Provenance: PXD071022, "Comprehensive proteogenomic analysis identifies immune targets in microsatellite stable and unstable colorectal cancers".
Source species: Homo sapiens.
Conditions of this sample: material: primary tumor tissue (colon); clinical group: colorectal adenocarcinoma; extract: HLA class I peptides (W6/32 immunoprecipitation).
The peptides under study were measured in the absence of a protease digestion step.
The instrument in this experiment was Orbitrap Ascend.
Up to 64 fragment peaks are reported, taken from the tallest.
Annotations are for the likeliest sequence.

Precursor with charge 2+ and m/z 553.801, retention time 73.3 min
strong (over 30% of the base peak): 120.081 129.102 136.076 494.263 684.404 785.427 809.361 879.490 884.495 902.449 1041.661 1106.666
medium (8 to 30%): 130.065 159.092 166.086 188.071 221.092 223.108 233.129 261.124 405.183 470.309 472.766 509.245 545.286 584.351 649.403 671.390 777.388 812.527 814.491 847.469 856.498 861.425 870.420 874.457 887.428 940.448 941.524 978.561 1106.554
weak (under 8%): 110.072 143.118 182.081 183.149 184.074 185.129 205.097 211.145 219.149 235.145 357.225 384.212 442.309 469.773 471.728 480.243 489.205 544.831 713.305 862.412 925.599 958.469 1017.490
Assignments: y1 +F = 166.086; y2 +G = 223.108; b3 +RSL = 357.225; b4 +I = 470.309; b5 +N = 584.351; b6 +S = 671.390; b7 +N = 785.427; b8 +V = 884.495; b9 +G = 941.524; y2-H2O = 205.097; b7-H2O++ = 384.212; a8 = 856.498; precursor-NH3++ = 545.286; imm F = 120.081
Call: RSLINSNVGF [99%]
Modifications: none | Molecular formula: C48H79N15O15 | Theoretical neutral mass: 1105.5880 Da | Explained intensity: 30% | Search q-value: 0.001 | Protein match: Nucleolar RNA helicase 2 (DDX21, Q9NR30) | Protein positions: 627-636 | Precursor neutral mass: 1105.587 Da | Residues whose order the peaks leave open: R1-L3